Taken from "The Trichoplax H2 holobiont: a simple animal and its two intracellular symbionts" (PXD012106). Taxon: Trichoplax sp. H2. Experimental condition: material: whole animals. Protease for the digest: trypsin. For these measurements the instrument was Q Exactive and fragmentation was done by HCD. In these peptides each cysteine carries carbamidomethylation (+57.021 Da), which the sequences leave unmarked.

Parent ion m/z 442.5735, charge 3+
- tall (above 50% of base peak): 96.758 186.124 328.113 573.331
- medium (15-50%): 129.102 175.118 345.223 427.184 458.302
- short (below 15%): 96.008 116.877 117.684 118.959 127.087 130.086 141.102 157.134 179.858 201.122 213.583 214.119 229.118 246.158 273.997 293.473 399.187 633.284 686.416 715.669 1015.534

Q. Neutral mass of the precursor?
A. With 1.00728 as the proton mass, (m/z − 1.00728) × 3 = 1324.699 Da.

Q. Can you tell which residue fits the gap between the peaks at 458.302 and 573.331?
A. Delta = 115.029; match: aspartate (D) (residue mass 115.027).

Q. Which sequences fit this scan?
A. NVPDDVLDLVAR [99%]

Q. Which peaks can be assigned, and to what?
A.
mz,ion
175.118,y1
186.124,a2
201.122,int. LD-28
214.119,b2
229.118,int. LD
246.158,y2
328.113,int. PDD
345.223,y3
458.302,y4
573.331,y5
686.416,y6
1015.534,y9

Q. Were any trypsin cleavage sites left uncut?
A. None were missed.